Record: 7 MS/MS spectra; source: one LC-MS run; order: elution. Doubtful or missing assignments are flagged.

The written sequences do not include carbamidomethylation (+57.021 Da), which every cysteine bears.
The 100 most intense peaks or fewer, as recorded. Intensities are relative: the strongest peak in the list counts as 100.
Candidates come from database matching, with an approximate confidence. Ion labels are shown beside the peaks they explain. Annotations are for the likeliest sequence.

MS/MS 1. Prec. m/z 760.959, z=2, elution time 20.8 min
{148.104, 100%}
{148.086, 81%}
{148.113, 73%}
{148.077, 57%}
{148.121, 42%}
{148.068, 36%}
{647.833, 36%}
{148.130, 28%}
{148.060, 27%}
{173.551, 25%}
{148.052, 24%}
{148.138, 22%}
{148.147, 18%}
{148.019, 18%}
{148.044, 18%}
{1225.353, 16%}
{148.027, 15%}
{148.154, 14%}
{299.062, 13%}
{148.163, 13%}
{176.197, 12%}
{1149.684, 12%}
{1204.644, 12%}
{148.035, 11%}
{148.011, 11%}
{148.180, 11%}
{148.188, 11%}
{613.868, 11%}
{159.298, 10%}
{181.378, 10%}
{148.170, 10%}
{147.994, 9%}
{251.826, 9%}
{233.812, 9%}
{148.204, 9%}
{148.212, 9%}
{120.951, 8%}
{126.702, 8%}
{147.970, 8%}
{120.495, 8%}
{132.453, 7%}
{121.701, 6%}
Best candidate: no confident match

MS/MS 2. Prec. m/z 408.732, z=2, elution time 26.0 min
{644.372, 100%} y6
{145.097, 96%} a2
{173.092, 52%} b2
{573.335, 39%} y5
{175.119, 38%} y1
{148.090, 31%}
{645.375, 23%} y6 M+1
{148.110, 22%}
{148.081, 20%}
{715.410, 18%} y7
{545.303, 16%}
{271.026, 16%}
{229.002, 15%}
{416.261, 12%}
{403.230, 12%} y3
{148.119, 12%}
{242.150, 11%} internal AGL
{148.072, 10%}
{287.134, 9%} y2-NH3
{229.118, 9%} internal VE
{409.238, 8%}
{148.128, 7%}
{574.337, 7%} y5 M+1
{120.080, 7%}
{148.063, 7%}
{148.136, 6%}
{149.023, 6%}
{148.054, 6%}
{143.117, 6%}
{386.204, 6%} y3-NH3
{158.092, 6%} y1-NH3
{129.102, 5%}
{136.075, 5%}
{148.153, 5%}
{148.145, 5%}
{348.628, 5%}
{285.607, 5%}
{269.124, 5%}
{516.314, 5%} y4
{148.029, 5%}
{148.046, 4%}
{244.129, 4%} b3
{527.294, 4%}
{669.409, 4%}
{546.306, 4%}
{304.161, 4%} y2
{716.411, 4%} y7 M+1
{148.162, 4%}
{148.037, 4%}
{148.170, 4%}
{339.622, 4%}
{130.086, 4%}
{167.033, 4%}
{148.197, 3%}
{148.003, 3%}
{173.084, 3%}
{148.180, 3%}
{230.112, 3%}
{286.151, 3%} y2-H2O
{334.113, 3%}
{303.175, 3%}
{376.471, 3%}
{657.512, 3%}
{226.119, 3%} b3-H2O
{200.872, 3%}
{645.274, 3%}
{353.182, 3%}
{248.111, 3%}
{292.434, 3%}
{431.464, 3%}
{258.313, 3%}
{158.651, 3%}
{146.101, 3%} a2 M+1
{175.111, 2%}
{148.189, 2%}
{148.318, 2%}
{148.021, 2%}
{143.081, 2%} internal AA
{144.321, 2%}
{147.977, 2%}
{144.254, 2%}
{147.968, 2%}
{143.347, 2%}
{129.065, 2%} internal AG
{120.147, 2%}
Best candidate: TAAGLVER
Estimated confidence: secure
Modifications: none | Calculated monoisotopic mass: 815.4501 Da | Bonds covered: 7 of 7 | Order taken from the database: none

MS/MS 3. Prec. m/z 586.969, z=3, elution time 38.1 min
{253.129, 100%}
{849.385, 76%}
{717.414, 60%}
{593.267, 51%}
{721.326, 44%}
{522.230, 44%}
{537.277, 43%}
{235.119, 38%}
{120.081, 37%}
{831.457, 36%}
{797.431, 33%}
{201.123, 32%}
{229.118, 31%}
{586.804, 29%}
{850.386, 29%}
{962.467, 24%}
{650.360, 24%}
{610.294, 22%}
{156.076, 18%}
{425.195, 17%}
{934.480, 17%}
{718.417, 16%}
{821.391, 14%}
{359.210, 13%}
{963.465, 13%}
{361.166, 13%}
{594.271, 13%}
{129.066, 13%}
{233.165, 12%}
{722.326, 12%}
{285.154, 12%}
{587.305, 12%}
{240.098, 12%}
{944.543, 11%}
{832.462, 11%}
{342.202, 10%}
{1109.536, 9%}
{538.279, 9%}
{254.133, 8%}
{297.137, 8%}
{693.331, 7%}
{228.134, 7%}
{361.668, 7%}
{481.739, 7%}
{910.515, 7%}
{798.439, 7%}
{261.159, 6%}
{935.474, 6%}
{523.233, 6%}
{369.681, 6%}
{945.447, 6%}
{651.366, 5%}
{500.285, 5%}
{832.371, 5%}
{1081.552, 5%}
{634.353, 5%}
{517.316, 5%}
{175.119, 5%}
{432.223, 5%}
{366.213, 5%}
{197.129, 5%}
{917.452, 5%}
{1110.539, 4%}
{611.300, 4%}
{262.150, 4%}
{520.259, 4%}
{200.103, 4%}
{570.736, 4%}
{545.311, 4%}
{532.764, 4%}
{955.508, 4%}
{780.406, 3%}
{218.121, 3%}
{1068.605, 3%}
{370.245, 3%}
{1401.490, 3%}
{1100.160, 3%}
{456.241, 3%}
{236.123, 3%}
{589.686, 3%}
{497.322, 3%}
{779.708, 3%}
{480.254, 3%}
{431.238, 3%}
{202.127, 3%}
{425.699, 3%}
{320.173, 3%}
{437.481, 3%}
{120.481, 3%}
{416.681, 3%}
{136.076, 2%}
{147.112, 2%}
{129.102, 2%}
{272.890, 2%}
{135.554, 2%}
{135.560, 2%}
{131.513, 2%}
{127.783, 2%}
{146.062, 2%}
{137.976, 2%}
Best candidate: none found

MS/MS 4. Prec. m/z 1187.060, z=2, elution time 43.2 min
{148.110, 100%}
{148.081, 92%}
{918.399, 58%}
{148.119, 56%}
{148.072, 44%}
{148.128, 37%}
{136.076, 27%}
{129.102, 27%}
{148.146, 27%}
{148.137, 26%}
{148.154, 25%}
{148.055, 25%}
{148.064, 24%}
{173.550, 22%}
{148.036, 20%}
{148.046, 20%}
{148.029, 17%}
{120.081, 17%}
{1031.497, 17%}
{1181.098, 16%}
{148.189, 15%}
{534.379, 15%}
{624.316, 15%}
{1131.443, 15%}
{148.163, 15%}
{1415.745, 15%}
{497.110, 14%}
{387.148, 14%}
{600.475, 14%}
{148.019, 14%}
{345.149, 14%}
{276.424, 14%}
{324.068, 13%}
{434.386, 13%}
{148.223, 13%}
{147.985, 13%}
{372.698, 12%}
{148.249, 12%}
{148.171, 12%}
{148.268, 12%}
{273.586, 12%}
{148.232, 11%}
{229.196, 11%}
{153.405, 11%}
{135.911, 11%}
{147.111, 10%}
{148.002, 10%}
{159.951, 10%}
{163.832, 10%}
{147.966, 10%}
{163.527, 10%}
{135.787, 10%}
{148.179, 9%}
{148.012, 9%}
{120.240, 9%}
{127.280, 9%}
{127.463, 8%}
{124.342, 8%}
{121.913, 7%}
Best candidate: not identified

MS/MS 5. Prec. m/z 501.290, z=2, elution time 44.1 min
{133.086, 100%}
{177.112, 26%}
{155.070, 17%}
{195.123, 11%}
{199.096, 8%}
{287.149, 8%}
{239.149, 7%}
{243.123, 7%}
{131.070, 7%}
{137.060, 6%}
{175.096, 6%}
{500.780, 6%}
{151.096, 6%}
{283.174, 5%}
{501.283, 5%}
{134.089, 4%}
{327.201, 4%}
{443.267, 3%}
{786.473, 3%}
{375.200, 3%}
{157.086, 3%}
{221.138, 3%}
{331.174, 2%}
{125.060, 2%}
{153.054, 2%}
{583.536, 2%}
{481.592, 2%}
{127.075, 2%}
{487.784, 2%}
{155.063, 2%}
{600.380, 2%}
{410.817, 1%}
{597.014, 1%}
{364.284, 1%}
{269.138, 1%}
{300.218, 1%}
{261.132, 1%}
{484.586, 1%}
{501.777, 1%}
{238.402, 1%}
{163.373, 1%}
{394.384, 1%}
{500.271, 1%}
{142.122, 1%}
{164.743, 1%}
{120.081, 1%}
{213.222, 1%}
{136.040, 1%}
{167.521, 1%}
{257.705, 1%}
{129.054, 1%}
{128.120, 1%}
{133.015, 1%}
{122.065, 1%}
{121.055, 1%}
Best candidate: unknown

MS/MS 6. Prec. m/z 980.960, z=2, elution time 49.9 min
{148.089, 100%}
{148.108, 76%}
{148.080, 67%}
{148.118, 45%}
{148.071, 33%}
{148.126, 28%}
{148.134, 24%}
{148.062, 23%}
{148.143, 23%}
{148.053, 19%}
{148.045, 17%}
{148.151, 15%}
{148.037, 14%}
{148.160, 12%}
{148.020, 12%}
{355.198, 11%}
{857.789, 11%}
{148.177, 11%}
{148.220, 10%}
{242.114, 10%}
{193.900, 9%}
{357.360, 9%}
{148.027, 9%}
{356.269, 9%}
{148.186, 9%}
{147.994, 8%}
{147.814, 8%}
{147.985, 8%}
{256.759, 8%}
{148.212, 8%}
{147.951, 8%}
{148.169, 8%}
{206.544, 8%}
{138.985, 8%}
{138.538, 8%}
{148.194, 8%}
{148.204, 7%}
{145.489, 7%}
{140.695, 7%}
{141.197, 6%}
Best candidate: unidentified

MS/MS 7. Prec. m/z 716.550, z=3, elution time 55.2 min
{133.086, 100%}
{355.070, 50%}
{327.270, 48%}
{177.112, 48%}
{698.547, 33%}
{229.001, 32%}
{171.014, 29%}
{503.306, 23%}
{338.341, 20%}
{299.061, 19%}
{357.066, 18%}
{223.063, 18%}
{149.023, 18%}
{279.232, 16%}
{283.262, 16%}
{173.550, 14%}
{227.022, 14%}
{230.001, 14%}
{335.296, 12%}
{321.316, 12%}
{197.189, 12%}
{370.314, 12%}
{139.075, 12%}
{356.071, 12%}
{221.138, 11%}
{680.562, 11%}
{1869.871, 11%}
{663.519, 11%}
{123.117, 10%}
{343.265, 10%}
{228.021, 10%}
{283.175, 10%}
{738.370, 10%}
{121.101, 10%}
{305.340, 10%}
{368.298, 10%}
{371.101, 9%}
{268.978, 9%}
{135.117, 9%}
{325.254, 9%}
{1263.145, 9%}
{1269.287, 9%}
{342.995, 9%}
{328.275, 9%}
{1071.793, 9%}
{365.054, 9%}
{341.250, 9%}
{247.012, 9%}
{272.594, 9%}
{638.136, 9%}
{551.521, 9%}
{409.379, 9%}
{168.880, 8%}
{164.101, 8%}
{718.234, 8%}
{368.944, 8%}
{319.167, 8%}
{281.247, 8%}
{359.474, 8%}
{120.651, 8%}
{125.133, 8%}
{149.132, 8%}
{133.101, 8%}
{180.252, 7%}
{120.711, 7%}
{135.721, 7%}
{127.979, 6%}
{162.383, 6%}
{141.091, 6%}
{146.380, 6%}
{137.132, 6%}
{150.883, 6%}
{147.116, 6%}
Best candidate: none found

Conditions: Protease for the digest: trypsin. Mass spectrometer: Orbitrap Fusion.